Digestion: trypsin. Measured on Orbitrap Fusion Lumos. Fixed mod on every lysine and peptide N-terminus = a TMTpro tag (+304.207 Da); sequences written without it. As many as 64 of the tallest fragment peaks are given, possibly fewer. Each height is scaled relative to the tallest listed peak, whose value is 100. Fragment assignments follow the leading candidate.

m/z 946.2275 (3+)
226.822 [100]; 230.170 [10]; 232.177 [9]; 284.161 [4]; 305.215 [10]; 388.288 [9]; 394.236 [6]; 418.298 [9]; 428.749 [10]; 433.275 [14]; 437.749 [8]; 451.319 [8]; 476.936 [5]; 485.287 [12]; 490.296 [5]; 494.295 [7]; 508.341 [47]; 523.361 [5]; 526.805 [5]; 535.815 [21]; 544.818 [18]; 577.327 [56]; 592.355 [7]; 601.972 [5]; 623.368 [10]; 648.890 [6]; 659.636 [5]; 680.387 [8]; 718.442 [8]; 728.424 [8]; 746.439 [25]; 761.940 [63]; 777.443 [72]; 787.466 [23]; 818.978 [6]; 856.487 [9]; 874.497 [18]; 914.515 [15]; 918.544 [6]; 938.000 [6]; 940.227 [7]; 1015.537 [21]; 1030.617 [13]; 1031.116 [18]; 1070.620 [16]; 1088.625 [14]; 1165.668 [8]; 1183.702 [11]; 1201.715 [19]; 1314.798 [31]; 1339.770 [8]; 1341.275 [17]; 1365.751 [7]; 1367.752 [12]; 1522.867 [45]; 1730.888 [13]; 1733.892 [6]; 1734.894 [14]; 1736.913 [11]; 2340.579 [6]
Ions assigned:
ion	m/z
y1 +K	451.319
y2 +G	508.341
y3 +N[Deamidated]	623.368
y4 +G	680.387
y5 +P	777.443
y7^2+ +SK	648.890
y9 +PE	1522.867
y9^2+	761.940
b1 +Q	433.275
b2 +G	490.296
b3 +S	577.327
b5 +PL	787.466
b6 +S	874.497
b8 +LT	1088.625
b9 +L	1201.715
b10 +I	1314.798
b14^2+	1030.617
y17-NH3^2+	1165.668
b6-H2O	856.487
b8-H2O	1070.620
b9-H2O	1183.702
precursor-H2O^3+	940.227
int. PESK	746.439
intact tag	305.215
b14^2+ isotope	1031.116
Best match: QGSPLSLTLIPESKPGN[Deamidated]GK
Match confidence: very strong, 99%
Mass error: +2.8 ppm | Matched intensity: 57% | Cleavages seen: 14 of 18 | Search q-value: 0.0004 | Residues the ladder does not order: P4-L5, L7-T8, P11-E12, S13-K14